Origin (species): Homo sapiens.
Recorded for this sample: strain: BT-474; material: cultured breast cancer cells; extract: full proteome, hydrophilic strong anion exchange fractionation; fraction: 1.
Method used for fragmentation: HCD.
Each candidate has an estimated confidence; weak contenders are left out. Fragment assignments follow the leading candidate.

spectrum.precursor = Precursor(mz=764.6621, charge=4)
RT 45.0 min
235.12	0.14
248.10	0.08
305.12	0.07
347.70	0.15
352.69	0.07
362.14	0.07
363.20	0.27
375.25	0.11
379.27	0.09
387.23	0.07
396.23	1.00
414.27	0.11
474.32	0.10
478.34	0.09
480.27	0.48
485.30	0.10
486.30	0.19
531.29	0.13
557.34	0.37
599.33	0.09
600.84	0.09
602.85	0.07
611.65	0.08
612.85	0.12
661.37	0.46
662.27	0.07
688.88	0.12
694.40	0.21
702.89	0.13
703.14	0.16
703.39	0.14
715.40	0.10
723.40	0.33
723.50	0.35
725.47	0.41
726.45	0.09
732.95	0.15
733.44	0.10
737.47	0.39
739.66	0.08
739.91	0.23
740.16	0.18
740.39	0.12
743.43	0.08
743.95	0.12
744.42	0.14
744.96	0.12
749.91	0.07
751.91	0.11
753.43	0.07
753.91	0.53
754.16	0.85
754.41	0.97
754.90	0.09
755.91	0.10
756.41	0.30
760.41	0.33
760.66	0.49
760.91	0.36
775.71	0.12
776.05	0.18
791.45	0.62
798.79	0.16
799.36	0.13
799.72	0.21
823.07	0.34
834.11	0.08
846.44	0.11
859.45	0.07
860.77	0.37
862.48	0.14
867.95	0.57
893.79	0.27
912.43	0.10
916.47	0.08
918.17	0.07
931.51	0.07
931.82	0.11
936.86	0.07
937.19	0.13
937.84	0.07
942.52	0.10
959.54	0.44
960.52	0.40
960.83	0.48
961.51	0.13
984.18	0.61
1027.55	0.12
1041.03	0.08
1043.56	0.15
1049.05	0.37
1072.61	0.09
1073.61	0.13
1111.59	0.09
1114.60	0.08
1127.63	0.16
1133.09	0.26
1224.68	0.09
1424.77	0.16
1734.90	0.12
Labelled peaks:
* 486.30 = y4
* 557.34 = y5
* 694.40 = y6
* 347.70 = y6^2
* 791.45 = y7
* 396.23 = y7^2
* 862.48 = y8
* 959.54 = y9
* 480.27 = y9^2
* 1127.63 = y11
* 1224.68 = y12
* 612.85 = y12^2
* 661.37 = y13^2
* 1072.61 = y20^2
* 715.40 = y20^3
* 798.79 = y22^3
* 702.89 = y27^4
* 248.10 = b2
* 305.12 = b3
* 362.14 = b4
* 912.43 = b9
* 1734.90 = b16
* 867.95 = b16^2
* 916.47 = b17^2
* 1049.05 = b20^2
* 1133.09 = b22^2
* 387.23 = y7-H2O^2
* 942.52 = y9-NH3
* 859.45 = b16-NH3^2
* 760.41 = parent-NH3^4
* 363.20 = internal-PPPA
* 531.29 = internal-PPPAPA
* 703.14 = y27^4 M+1
* 703.39 = y27^4 M+2
* 760.66 = parent-NH3^4 M+1
* 760.91 = parent-NH3^4 M+2
Rank 1: (carb)-GFGGSNVHIILRPNTQPPPAPAPHATLPR (prob. 0.99)
Error: -2.3 ppm; Intensity explained: 42%; Cleavages seen: 14 of 28; Source protein: Fatty acid synthase (FASN, P49327); Position in protein: 394-422; Protein's organism: Homo sapiens; Order not fixed by the main ion series: G1-F2, S5-V7, H8-I9, I10-Q16, P19-A20, T26-R29